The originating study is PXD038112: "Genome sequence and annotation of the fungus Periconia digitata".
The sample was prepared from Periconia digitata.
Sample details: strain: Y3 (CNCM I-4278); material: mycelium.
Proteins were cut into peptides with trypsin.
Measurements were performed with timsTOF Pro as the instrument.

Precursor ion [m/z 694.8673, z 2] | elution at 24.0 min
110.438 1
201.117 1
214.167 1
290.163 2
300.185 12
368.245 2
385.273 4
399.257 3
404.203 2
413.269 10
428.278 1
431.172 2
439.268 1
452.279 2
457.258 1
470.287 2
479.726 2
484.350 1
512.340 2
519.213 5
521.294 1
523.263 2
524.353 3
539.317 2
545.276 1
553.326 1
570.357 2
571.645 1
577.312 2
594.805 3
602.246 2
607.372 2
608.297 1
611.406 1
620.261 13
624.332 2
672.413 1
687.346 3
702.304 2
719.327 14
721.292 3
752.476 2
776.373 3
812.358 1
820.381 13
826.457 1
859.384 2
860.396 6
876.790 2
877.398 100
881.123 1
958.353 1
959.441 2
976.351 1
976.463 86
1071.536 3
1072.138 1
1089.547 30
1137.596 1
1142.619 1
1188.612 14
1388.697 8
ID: TVVIVGTVTDDNR
Estimated confidence: 0.99
Alternative assignments: none
Modifications: none; Formula: C58H101N17O22; Theoretical neutral mass: 1387.7307 Da; Explained intensity: 76%; Bond coverage: 8 of 12; From protein: Large ribosomal subunit protein uL15/eL18 domain-containing protein (PDIGIT_LOCUS7644, A0A9W4UDU9); Neutral mass: 1387.720 Da; Order not fixed by the main ion series: T1-V2, D10-R13
Peak assignments: [(413.269, "b4"), (431.172, "VTDD internal"), (479.726, "y9-H2O++"), (484.350, "a5"), (512.340, "b5"), (519.213, "y4"), (545.276, "y10++"), (594.805, "y11++"), (602.246, "y5-H2O"), (620.261, "y5"), (702.304, "y6-NH3"), (719.327, "y6"), (820.381, "y7"), (859.384, "y8-H2O"), (877.398, "y8"), (959.441, "y9-NH3"), (976.463, "y9"), (1071.536, "y10-H2O"), (1089.547, "y10"), (1188.612, "y11")]